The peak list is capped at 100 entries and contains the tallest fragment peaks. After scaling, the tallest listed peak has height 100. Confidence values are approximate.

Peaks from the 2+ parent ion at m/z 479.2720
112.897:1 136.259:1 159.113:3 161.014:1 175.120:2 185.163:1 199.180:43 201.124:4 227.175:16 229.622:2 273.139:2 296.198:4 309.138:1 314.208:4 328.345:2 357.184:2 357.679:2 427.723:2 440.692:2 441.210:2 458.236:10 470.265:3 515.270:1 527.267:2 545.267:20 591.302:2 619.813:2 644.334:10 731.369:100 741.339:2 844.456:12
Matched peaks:
y1 175.120
a2 199.180
int. LS 201.124
b2 227.175
y4++ 229.622
y5++ 273.139
b3-H2O 296.198
b3 314.208
y7-H2O++ 357.184
y7-NH3++ 357.679
y4-NH3 441.210
y4 458.236
precursor-H2O++ 470.265
y5 545.267
y6 644.334
y7 731.369
y8 844.456
Putative peptide: ILSVSPGER, secure, 99%
Modified residues: none
Backbone bonds with an ion: 6 of 8
Precursor neutral mass: 956.529 Da

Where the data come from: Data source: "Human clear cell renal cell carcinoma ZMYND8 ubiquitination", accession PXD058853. Derived from Homo sapiens. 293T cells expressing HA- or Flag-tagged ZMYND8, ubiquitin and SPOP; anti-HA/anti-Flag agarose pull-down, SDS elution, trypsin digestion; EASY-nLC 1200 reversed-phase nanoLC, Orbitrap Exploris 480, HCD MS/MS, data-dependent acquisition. The protease used was trypsin. The peak lists were processed by MaxQuant, which moves fragments of known charge to their 1+ m/z.